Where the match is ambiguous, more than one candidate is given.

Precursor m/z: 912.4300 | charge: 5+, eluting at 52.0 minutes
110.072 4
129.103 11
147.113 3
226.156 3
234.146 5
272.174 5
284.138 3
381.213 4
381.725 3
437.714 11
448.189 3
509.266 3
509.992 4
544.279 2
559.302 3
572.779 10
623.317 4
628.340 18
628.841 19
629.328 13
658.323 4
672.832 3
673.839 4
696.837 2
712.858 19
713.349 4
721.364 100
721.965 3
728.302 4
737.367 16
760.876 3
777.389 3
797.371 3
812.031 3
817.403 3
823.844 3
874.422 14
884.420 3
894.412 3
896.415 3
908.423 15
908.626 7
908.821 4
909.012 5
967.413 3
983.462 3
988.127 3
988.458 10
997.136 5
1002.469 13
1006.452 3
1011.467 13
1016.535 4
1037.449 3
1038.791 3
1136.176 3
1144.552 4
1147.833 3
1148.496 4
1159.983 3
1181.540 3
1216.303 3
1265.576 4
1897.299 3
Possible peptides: {"KFC(cam)PTC(cam)GN(deam)ATKIEEGGYKRLC(cam)LKEDC(cam)PSLNGVHNTSYPR": "doubtful, 30%", "KFC(cam)PTC(cam)GNATKIEEGGYKRLC(cam)LKEDC(cam)PSLNGVHNTSYPR at M+1": "doubtful, 30%", "anything else": "tentative, 40%"}
Observed mass: 4557.114 Da
Peak annotations (top candidate): 110.072 -> imm. H, 272.174 -> y2, 437.714 -> y7²⁺, 572.779 -> y10²⁺, 623.317 -> y5, 629.328 -> y11²⁺, 672.832 -> y12²⁺, 712.858 -> y13-NH3²⁺, 721.364 -> y13²⁺, 737.367 -> y6, 874.422 -> y7, 908.821 -> p-H2O⁵⁺, 1144.552 -> y10

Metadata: Species: Homo sapiens. Fragmentation = HCD.